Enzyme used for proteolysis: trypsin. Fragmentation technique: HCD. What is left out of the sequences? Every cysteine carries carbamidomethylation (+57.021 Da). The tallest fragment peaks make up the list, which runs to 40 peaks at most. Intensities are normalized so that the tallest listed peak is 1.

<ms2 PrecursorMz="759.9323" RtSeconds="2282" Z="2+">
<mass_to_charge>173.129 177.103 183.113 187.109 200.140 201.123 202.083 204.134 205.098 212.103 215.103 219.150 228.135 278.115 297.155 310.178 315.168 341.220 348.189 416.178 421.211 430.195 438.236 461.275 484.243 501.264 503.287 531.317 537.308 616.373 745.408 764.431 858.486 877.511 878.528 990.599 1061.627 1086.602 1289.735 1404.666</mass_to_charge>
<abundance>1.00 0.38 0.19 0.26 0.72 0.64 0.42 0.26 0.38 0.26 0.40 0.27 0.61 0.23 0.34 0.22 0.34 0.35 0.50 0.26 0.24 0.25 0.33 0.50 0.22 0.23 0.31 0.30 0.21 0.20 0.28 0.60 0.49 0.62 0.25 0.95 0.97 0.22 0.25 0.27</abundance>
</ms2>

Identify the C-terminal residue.
Lysine (K).

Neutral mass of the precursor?
1517.850 Da. Working: subtract the proton mass 1.00728 from the m/z, then multiply by 2.

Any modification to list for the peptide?
No, nothing to report.

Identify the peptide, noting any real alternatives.
VDSNILINIVQYK
Confidence in the match: almost certain

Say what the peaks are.
187.109 -> a2, 215.103 -> b2, 297.155 -> internal-SNI-H2O, 310.178 -> y2, 315.168 -> internal-SNI, 341.220 -> internal-NIL, 416.178 -> b4, 421.211 -> y3-NH3, 430.195 -> internal-DSNI, 438.236 -> y3, 537.308 -> y4, 764.431 -> y6, 877.511 -> y7, 990.599 -> y8